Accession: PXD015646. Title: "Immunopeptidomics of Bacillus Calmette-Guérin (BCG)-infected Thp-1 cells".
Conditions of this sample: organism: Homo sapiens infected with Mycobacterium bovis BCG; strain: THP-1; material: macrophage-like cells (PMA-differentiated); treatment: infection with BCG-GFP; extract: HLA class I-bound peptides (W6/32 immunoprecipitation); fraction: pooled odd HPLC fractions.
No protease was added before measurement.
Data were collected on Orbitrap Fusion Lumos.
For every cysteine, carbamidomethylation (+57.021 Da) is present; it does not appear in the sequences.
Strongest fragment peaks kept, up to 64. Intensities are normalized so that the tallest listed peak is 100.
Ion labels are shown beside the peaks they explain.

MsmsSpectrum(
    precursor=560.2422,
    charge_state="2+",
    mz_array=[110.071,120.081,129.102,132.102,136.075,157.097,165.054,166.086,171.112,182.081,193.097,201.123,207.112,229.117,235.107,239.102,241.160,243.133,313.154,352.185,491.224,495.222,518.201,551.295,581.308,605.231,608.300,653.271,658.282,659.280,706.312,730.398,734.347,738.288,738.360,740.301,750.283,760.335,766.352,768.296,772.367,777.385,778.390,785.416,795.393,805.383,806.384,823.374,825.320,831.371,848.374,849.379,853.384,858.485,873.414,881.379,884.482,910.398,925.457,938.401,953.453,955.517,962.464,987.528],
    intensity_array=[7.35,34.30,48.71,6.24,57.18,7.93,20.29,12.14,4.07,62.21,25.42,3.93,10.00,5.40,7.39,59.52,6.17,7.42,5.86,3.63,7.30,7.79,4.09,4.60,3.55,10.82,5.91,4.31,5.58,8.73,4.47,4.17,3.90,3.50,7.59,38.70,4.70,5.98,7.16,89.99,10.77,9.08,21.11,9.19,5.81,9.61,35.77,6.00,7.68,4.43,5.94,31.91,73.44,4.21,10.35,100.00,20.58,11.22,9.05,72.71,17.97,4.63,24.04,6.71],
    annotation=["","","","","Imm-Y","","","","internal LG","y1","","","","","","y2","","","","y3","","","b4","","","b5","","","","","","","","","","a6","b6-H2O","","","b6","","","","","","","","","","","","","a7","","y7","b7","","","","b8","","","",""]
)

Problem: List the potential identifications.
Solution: DMRDSYLGY, probability 0.99

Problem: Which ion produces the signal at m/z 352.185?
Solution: Ion y3 is the peak at m/z 352.185: the last 3 residues (LGY), charge 1+.